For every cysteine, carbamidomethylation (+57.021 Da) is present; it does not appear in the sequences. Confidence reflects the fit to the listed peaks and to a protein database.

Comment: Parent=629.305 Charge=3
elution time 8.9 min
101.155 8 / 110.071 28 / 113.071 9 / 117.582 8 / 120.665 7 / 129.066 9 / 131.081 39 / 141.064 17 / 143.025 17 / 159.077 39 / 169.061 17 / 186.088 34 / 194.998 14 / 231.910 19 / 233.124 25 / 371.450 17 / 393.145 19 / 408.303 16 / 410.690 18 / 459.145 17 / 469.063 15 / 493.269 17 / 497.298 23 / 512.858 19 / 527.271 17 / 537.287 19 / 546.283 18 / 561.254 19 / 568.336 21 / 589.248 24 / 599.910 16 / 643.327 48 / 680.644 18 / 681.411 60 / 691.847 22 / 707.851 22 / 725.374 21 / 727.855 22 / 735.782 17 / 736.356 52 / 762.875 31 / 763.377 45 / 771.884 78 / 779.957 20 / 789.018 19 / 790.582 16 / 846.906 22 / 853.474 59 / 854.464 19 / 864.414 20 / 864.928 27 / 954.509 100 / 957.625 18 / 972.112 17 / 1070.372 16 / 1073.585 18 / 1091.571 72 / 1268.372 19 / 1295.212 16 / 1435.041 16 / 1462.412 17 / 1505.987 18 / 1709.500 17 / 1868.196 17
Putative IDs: {"ASGQAGEGHHTGDLAHRGK": 0.99}
Modifications: none | Elemental formula: C76H120N30O27 | Monoisotopic mass: 1884.8939 Da | Share of listed intensity explained: 54% | Cleavages seen: 11 of 18 | Neutral mass: 1884.893 Da
Fragment matches:
110.071 immonium H
129.066 internal AG
131.081 a2
141.064 b2-18
159.077 b2
186.088 internal GQ
497.298 y4
537.287 y10-18(2+)
546.283 y10(2+)
568.336 y5
643.327 y12(2+)
681.411 y6
707.851 y13(2+)
727.855 y14-17(2+)
736.356 y14(2+)
762.875 y15-18(2+)
763.377 y15-17(2+)
771.884 y15(2+)
853.474 y8
864.414 y17(2+)
954.509 y9
1091.571 y10

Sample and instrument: Dissociation method: HCD. The peptides are synthetic standards.